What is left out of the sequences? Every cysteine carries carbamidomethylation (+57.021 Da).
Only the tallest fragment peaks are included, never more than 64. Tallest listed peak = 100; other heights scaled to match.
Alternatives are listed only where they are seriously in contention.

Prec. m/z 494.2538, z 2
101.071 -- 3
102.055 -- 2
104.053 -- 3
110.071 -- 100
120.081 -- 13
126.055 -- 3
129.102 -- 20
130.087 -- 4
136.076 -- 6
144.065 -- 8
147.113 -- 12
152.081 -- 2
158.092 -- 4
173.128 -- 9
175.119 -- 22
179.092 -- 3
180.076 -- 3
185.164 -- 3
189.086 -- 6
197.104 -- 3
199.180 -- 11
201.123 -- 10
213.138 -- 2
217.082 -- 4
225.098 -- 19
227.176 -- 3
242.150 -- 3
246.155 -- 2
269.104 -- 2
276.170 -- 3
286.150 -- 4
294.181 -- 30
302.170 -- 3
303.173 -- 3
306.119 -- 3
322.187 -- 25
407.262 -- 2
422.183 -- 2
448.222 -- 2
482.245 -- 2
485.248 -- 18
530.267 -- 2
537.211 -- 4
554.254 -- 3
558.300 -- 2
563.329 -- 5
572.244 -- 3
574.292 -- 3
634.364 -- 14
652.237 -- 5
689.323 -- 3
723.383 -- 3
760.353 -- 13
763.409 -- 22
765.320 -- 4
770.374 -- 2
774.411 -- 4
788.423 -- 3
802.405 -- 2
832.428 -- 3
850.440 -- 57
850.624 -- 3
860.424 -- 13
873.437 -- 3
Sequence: HSEAFLQR, 0.99
Modifications: none | Chemical formula: C43H66N14O13 | Share of listed intensity explained: 55% | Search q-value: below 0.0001 | Protein: Mitochondrial import inner membrane translocase subunit Tim29 (Timm29, Q8BGX2) | Location: 111-118 | Protein's organism: Mus musculus | Neutral mass: 986.493 Da | Order taken from the database: none
Ion assignments:
  101.071 imm Q
  102.055 imm E
  110.071 imm H
  120.081 imm F
  158.092 y1-NH3
  175.119 y1
  189.086 internal-SE-CO
  197.104 a2
  217.082 internal-SE
  225.098 b2
  242.150 internal-LQ
  286.150 y2-NH3
  303.173 y2
  485.248 p-H2O(2+)
  563.329 y4
  572.244 b5
  634.364 y5
  763.409 y6
  832.428 y7-H2O
  850.440 y7
Likely co-fragmented peptide: LLADQAEAR (2+), giving b2 227.176, y2 246.155, y5 574.292, y6 689.323, y7 760.353, y8 873.437

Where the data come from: Species of origin: Mus musculus. Experimental condition: genotype: wild type; material: spleen; extract: integral membrane fraction (carbonate-extracted); time: adult. Protease: trypsin.